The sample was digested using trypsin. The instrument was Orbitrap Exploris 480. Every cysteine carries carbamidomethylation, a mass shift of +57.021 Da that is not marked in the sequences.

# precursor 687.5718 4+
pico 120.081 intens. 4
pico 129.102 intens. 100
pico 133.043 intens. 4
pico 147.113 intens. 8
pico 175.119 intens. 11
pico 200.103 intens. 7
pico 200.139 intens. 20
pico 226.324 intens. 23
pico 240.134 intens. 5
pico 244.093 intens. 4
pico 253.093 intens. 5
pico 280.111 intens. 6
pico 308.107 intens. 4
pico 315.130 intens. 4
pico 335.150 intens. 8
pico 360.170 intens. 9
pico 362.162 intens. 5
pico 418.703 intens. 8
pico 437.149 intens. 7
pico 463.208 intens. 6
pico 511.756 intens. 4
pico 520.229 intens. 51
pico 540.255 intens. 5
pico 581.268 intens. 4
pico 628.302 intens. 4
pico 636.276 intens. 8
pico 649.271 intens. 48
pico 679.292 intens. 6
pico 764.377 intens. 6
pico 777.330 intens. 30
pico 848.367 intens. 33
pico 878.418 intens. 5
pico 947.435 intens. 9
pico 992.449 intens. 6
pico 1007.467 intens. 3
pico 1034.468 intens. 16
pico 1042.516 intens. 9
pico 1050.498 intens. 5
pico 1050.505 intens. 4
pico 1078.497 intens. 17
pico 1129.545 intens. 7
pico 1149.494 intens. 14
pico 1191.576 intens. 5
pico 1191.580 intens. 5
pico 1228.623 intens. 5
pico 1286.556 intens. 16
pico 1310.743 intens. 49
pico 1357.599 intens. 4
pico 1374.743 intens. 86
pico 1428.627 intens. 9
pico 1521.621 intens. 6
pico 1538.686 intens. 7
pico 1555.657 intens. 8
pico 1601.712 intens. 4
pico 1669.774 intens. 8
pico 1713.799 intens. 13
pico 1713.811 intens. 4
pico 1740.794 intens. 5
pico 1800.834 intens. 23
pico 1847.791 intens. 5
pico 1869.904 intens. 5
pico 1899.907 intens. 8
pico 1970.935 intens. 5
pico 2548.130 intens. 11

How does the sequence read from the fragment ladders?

The precursor ion at m/z 687.5718 carries charge 4+, so its neutral mass is 2746.258 Da.

y ladder, starting at 19.018 for water plus a proton, read from the C-terminus:
y1 175.119: +156.101 = R
y2 335.150: +160.031 = C(+57.02)
y3 463.208: +128.058 = Q
y4 520.229: +57.021 = G
y5 649.271: +129.042 = E
y6 777.330: +128.059 = Q
y7 848.367: +71.037 = A
y8 947.435: +99.068 = V
y9 1034.468: +87.033 = S
y10 1149.494: +115.026 = D
y11 1286.556: +137.062 = H
y12 1357.599: +71.043 = A
y13 1428.627: +71.028 = A
y15 1669.774: +241.147 = a gap, perhaps L/I + Q
y16 1740.794: +71.020 = A
y(n) 2548.130: +807.336 = an open gap
The whole peptide (MH+) lies 199.14 above the last y ion, matching a gap, perhaps A + K

b ladder, read from the N-terminal end, beginning with a proton (1.007):
b2 200.139: +199.132 = a gap, perhaps A + K
b3 360.170: +160.031 = C(+57.02)
b5 636.276: +276.106 = a gap, perhaps E + F
b6 764.377: +128.101 = K
b7 878.418: +114.041 = N
b8 1007.467: +129.049 = E
b9 1078.497: +71.030 = A
b10 1191.580: +113.083 = L/I
b(n) 1713.799: +522.219 = an open gap
b(n) 1800.834: +87.035 = S
b(n) 1899.907: +99.073 = V
b(n) 1970.935: +71.028 = A

Given the precursor mass, the b ion at 1191.580 and the y ion at 1428.627 break bonds that are 128.07 apart: Q

Sequence with mass gaps: {199.132}C{276.106}KNEALQAAHDSVAQEGQCR. Any L could be I.

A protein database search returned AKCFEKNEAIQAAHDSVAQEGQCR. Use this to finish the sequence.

- AK: calculated 199.132, observed 199.132
- FE: calculated 276.111, observed 276.106
The peptide's calculated mass is 2746.255 Da.

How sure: confident, 99%
Peak assignments: 120.081 imm. F | 133.043 imm. C(cam) | 175.119 y1 | 200.103 internal-QA | 200.139 b2 | 244.093 internal-NE | 253.093 internal-HD | 280.111 internal-CF-CO | 308.107 internal-CF | 315.130 internal-NEA | 335.150 y2 | 360.170 b3 | 437.149 internal-CFE | 463.208 y3 | 520.229 y4 | 636.276 b5 | 649.271 y5 | 679.292 y12++ | 764.377 b6 | 777.330 y6 | 848.367 y7 | 878.418 b7 | 947.435 y8 | 992.449 y18++ | 1007.467 b8 | 1034.468 y9 | 1050.505 a9 | 1078.497 b9 | 1149.494 y10 | 1191.580 b10 | 1286.556 y11 | 1357.599 y12 | 1428.627 y13 | 1538.686 y14-H2O | 1669.774 y15 | 1713.799 b15 | 1740.794 y16 | 1800.834 b16 | 1899.907 b17 | 1970.935 b18 | 2548.130 y22